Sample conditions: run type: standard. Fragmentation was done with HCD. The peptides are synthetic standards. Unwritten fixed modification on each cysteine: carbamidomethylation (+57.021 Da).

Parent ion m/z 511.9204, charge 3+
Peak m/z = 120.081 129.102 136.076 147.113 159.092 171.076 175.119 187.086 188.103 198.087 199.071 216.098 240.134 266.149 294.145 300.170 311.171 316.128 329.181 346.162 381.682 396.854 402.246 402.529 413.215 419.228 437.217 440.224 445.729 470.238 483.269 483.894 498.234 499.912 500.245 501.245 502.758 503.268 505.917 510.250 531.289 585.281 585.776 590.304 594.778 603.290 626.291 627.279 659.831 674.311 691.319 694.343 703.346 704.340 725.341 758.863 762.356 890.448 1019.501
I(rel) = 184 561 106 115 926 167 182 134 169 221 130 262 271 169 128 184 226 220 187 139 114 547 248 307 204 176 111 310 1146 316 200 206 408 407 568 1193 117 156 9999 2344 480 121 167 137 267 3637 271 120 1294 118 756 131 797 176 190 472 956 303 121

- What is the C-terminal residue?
  R = arginine.

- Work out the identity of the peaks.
  505.917 prec-H2O+++, 603.290 y9++, 510.250 y8++, 659.831 y10++, 501.245 y8-H2O++, 445.729 y7++, 762.356 y6, 159.092 immonium W, 703.346 y11++, 691.319 y5, 531.289 y4, 498.234 b4-NH3, 440.224 y10+++, 402.529 y9+++, 890.448 y7, 626.291 b5-H2O, 594.778 y9-NH3++, 216.098 b2, 402.246 y3, 311.171 b3-H2O, 198.087 b2-H2O, 316.128 internal WE, 413.215 b7-H2O++, 329.181 b3, 300.170 internal LW, 175.119 y1, 266.149 y4++, 188.103 a2, 346.162 y5++, 694.343 y11-H2O++, 199.071 b2-NH3, 1019.501 y8, 627.279 b5-NH3, 381.682 y6++, 437.217 y7-NH3++

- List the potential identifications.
  QSLWEKACENLR
ID confidence: confident, 99%